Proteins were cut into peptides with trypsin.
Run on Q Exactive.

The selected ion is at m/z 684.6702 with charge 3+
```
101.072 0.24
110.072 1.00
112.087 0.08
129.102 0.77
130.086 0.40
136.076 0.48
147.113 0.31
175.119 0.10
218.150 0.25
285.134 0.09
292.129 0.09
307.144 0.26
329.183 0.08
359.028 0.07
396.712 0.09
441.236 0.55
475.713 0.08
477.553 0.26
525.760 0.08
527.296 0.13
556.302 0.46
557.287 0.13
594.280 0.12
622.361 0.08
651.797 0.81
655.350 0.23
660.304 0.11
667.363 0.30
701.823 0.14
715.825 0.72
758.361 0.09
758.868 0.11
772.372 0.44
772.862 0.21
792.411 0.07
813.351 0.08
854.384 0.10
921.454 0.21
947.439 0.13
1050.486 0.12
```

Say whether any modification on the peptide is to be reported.
No, none to report.

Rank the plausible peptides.
RLQEQHEEHDQLYQAK
Confidence: 99%

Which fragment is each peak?
147.113 [y1], 218.150 [y2], 622.361 [y5], 527.296 [b4], 655.350 [b5], 792.411 [b6], 396.712 [b6^2+], 921.454 [b7], 1050.486 [b8], 525.760 [b8^2+], 594.280 [b9^2+], 651.797 [b10^2+], 715.825 [b11^2+], 772.372 [b12^2+], 129.102 [y1-18], 130.086 [y1-17], 329.183 [y3-17], 292.129 [internal YQ], 101.072 [immonium Q], 110.072 [immonium H], 112.087 [immonium R-17], 136.076 [immonium Y]

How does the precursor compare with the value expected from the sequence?
Against the calculated m/z of 684.6680, the error is +3.3 ppm.